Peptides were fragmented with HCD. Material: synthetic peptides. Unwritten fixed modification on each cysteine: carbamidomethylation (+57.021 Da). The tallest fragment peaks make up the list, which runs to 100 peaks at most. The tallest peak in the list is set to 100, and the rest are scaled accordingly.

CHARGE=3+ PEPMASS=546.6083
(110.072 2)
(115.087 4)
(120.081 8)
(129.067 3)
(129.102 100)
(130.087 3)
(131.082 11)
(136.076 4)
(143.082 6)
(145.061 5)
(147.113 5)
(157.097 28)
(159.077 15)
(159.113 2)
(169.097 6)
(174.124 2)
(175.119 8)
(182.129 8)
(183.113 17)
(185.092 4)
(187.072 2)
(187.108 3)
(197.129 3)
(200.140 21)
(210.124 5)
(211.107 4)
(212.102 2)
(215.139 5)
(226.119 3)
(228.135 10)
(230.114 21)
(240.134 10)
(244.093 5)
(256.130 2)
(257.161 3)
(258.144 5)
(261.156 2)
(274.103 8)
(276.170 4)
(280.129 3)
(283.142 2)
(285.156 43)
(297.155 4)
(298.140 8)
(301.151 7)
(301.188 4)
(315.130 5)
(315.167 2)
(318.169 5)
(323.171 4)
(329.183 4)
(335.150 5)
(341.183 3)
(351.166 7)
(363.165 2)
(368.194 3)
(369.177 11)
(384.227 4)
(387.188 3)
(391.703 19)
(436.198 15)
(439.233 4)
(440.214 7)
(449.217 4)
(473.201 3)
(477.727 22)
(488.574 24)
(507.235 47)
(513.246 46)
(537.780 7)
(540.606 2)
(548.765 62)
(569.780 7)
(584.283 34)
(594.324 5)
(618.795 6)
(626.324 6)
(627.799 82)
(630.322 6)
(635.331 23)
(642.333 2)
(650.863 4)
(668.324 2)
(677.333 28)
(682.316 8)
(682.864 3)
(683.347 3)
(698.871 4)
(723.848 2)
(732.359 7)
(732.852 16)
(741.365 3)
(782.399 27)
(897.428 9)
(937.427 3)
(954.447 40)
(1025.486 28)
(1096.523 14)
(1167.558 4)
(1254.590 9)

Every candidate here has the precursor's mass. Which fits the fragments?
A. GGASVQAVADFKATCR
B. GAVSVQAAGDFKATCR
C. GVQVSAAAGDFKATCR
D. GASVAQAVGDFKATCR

C, GVQVSAAAGDFKATCR. The counts of b and y ions that match are 13 for A, 20 for B, 26 for C and 15 for D.

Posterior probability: 99%
Marked peaks: a2 = 129.102, y12++ = 627.799, y10++ = 548.765, y4 = 507.235, y9++ = 513.246, b3 = 285.156, y8 = 954.447, y11++ = 584.283, b2 = 157.097, y9 = 1025.486, y13++ = 677.333, y6 = 782.399, y5 = 635.331, y8++ = 477.727, internal-KA = 200.140, internal-SAA = 230.114, y6++ = 391.703, y14-NH3++ = 732.852, y3 = 436.198, internal-SA = 159.077, y10 = 1096.523, internal-SA-CO = 131.082, internal-VQ = 228.135, internal-VSA-H2O = 240.134, y12 = 1254.590, y7 = 897.428, immonium F = 120.081, y1 = 175.119, b15++ = 732.359, internal-SAAA = 301.151, y7-H2O++ = 440.214, internal-AA = 143.082, internal-VS-H2O = 169.097, y12-H2O++ = 618.795, y2 = 335.150, internal-VSA = 258.144, y5++ = 318.169, internal-AAGD = 315.130, internal-AGD = 244.093, y7++ = 449.217, internal-QVS-H2O = 297.155, y11 = 1167.558, internal-FK = 276.170, internal-AA-CO = 115.087, internal-VSAA = 329.183, internal-KAT = 301.188, b4 = 384.227, y14++ = 741.365, a3 = 257.161, internal-VS = 187.108, y8-NH3 = 937.427, internal-AG = 129.067, precursor-H2O+++ = 540.606, y13-H2O++ = 668.324, internal-SAA-H2O = 212.102, internal-VS-CO = 159.113, internal-QVS = 315.167